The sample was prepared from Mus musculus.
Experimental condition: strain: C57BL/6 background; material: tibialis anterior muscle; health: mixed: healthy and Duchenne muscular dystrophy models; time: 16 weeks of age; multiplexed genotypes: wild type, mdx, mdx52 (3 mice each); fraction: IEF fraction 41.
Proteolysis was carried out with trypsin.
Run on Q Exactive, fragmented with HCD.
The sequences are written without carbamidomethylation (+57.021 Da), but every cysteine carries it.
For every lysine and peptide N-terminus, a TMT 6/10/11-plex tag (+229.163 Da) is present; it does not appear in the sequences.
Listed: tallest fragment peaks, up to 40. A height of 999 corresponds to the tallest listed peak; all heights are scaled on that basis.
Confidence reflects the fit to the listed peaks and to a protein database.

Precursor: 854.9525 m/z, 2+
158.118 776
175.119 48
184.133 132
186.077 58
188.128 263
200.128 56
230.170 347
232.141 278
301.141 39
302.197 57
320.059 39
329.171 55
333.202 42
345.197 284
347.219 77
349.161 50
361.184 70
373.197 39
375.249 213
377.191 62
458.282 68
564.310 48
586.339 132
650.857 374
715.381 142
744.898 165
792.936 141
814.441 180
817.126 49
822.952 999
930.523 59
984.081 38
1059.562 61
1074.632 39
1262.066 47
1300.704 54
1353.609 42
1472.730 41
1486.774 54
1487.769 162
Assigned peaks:
  175.119 y1
  232.141 y2
  361.184 y3
  345.197 b1
  458.282 b2
  586.339 b3
  715.381 b4
  930.523 y6-CH4SO
  1059.562 y7-CH4SO
  1300.704 y9-CH4SO
  822.952 precursor-CH4SO++
  230.170 whole tag
Proposed peptide: DLQEM[Oxidation]KEEGR (0.99)
Formula: C65[13C]8H123N17[15N]2O25S
Error: +2.2 ppm
Intensity explained: 43%
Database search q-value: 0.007
From protein: Solute carrier family 2, facilitated glucose transporter member 1 (Slc2a1, P17809)
Precursor neutral mass: 1707.890 Da
Stretches of unproven order: M5-E7